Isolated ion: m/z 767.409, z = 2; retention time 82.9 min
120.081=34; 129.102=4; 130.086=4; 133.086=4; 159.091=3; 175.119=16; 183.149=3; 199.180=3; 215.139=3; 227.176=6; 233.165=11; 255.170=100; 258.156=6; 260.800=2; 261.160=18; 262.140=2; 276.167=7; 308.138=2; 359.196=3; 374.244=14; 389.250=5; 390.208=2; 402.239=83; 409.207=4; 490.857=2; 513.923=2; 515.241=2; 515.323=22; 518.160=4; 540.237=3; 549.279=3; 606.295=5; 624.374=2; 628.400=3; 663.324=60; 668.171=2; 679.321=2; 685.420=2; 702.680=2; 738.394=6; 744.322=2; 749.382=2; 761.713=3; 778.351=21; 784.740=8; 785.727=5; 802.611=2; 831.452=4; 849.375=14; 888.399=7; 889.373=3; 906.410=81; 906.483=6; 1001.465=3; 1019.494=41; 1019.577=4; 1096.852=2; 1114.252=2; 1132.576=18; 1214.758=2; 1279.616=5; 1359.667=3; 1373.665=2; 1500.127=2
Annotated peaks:
175.119  y1 +R
276.167  y2 +T
389.250  y3 +I
549.279  y4 +C(cam)
663.324  y6 +GG
778.351  y7 +D
906.410  y9 +GA
1019.494  y10 +L
1132.576  y11 +L
255.170  b2 +(ac)-VL
402.239  b3 +F
515.323  b4 +L
628.400  b5 +L
258.156  y2-H2O
888.399  y9-H2O
227.176  a2
374.244  a3
215.139  internal IT
233.165  internal LF-CO
261.160  internal LF
120.081  immonium F
Ranking: {"(ac)-VLFLLGADGGC(cam)ITR": "firm"}
Molecular formula: C68H112N18O20S | Monoisotopic mass: 1532.8021 Da | Matched intensity: 80% | Bonds covered: 10 of 13 | Organism: Homo sapiens | Measured neutral mass: 1532.803 Da | Order not shown by the fragments: V1-L2, G6-A7

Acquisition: Species: Homo sapiens. Recorded for this sample: clinical group: histologically normal; time: adult; material: retina; extract: SDS-PAGE gel protein fractionation; method: gel fractionation, LTQ Orbitrap Elite; fraction: 09. Protein digestion was performed with trypsin. Precursors were fragmented using HCD.